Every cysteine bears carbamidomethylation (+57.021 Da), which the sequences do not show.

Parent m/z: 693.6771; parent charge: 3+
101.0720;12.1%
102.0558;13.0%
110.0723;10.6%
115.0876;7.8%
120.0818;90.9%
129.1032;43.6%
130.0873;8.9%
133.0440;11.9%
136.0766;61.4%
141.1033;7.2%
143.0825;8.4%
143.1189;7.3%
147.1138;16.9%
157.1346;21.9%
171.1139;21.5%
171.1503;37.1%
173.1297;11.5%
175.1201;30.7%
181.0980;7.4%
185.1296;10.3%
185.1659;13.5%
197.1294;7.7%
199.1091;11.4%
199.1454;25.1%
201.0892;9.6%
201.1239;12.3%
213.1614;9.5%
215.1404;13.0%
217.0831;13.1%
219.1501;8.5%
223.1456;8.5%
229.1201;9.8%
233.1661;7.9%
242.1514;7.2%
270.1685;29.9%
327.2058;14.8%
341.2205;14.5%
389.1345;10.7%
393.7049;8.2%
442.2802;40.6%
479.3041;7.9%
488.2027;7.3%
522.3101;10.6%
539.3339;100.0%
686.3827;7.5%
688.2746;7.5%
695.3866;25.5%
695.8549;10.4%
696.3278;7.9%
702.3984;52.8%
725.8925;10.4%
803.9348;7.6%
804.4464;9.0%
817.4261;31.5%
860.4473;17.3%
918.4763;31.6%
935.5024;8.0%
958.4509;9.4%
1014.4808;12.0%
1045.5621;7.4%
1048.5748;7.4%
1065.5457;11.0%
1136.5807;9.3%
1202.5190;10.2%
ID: PTKPMCVEAFTDYPPLGR
Reliability: 0.99
Mods: only the fixed ones
Molecular formula: C93H143N23O27S2
Calculated mass: 2077.9965 Da
Error: +6.2 ppm
Intensity explained: 58%
Protein match: Elongation factor 1-alpha 1 (TEF1, P0CY35)
Protein positions: 404-421
Precursor neutral mass: 2078.009 Da
Order not shown by the fragments: P1-T2, P4-E8, P15-G17
Peak assignments:
102.0558: imm. E
120.0818: imm. F
133.0440: imm. C(cam)
136.0766: imm. Y
171.1139: a2
175.1201: y1
181.0980: b2-H2O
199.1091: b2
201.0892: internal EA
201.1239: internal VE-CO
217.0831: internal TD
229.1201: internal VE
270.1685: y5++
327.2058: b3
389.1345: internal PMC
442.2802: y4
488.2027: internal PMCV
522.3101: y5-NH3
539.3339: y5
702.3984: y6
817.4261: y7
918.4763: y8
1014.4808: b9
1065.5457: y9
1136.5807: y10

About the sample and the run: The sample originates from Candida albicans. Sample details: material: isolated mitochondria; extract: FASP trypsin digest. Digestion: trypsin. The spectra come from LTQ Orbitrap Elite, and fragmentation was by HCD.